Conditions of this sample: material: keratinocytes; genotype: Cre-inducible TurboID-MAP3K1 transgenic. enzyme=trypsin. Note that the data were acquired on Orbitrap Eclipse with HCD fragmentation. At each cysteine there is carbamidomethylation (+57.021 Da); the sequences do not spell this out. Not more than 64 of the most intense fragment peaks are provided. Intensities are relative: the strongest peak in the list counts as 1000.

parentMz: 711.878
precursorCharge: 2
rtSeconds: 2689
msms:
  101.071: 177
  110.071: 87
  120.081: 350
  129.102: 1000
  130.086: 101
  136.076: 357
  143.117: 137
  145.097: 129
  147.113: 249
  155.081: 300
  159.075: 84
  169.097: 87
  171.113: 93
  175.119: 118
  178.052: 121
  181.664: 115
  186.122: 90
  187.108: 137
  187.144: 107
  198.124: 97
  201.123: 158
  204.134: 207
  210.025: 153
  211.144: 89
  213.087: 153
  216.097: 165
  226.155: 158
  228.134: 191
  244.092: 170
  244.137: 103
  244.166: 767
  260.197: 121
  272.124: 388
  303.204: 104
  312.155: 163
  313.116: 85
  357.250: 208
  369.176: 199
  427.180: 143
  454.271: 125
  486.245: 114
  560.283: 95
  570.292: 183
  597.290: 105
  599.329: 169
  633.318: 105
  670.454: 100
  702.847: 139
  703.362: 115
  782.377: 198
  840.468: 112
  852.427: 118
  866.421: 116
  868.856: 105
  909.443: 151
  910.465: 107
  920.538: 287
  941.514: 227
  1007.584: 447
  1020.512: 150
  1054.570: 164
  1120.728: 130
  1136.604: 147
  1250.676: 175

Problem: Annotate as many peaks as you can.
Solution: 147.11 y1; 244.17 y2; 357.25 y3; 670.45 y6; 920.54 y8; 1007.58 y9; 1136.60 y10; 1250.68 y11; 129.10 y1-H2O; 130.09 y1-NH3; 226.16 y2-H2O; 155.08 b2-H2O; 145.10 a2; 703.36 precursor-NH3²⁺; 136.08 Y immonium

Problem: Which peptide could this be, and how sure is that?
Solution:
- ATNESSYLSILPK (prob. 99%)

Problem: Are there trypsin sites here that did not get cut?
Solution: None.

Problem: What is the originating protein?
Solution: Pleckstrin homology-like domain family B member 2 (Phldb2, Q8K1N2), residues 557 to 569.

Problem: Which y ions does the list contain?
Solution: y1, y2, y3, y6, y8, y9, y10 and y11.